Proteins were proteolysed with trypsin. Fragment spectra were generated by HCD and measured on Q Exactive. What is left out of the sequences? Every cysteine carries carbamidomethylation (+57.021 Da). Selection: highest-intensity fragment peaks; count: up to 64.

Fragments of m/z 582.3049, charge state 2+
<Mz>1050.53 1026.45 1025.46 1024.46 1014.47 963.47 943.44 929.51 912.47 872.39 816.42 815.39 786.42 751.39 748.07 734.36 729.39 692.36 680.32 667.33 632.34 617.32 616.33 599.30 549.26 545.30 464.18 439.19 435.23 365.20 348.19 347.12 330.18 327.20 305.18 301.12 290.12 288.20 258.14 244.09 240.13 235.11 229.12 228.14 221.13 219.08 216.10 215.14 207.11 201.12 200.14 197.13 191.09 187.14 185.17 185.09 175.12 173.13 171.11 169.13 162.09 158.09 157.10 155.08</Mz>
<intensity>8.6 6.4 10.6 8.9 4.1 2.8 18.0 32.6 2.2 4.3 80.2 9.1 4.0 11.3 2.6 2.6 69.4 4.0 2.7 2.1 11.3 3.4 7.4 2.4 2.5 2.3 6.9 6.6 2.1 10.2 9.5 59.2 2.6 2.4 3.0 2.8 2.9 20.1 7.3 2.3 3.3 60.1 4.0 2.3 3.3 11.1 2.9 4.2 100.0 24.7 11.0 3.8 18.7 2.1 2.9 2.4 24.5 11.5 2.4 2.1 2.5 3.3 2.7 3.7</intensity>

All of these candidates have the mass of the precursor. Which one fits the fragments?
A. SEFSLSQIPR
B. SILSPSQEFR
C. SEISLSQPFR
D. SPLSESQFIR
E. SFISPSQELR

E, peptide SFISPSQELR.

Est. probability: 0.99
What each peak is:
int. SP-CO	157.10
y1-NH3	158.09
int. IS-CO	173.13
y1	175.12
int. SP	185.09
int. IS	201.12
a2	207.11
int. SQ	216.10
b2	235.11
y2	288.20
b3-H2O	330.18
b3	348.19
y6++	365.20
b4	435.23
y4	545.30
y5	632.34
y6	729.39
y7	816.42
y8-NH3	912.47
y8	929.51